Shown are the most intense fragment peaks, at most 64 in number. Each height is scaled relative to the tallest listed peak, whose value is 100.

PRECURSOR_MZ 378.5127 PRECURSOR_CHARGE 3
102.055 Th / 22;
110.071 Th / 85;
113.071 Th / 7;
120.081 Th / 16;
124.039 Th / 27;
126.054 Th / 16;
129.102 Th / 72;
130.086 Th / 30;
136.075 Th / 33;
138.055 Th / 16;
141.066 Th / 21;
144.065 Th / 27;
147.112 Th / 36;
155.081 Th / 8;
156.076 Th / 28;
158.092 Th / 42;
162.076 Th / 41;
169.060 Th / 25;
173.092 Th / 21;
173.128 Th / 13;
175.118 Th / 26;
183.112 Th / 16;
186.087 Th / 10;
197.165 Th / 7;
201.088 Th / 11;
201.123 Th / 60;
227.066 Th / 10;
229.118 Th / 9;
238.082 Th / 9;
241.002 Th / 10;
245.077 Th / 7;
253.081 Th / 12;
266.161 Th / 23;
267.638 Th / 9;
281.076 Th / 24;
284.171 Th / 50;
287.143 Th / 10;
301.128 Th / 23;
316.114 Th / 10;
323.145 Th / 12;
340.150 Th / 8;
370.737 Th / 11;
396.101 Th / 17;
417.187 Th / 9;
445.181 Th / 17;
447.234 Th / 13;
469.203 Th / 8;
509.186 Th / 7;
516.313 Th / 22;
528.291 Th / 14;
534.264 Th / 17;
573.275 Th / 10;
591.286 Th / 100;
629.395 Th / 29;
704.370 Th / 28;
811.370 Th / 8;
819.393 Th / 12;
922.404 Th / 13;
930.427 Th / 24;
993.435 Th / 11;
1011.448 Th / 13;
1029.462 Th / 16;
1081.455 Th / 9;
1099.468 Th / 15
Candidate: NAEDLGSYHK, 99%
Mods: none
Elemental formula: C48H72N14O18
Calculated mass: 1132.5149 Da
Precursor mass error: +1.2 ppm
Stretches of unproven order: N1-A2
Ion assignments: immonium E (102.055); immonium H (110.071); y1-H2O (129.102); y1-NH3 (130.086); immonium Y (136.075); y1 (147.112); a2 (158.092); b2-NH3 (169.060); b2 (186.087); y2-H2O (266.161); y4^2 (267.638); y2 (284.171); y5-H2O^2 (287.143); int(AED) (316.114); int(GSYH) (445.181); y3 (447.234); y4 (534.264); y5-H2O (573.275); y5 (591.286); y6 (704.370); y7 (819.393); y8-H2O (930.427)

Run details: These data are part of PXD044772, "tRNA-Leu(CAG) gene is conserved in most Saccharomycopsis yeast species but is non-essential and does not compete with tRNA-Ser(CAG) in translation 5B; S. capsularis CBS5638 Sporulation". Taxon: Saccharomycopsis capsularis. Cells from sporulation plates (YM agar, 25°C, 24 days) lysed and digested with LysC/trypsin using the Preomics iST kit, with or without iST column fractionation; C18 nanoLC (60 or 180 min) on Q Exactive, data-dependent top-12 HCD. Recorded for this sample: strain: CBS5638; material: cells; treatment: sporulation; time: 24 days; medium: YM agar. Digested with trypsin. Analysis was carried out on Q Exactive. These are deconvoluted peaks, so an ion of higher charge, the precursor included, can appear at its 1+ m/z.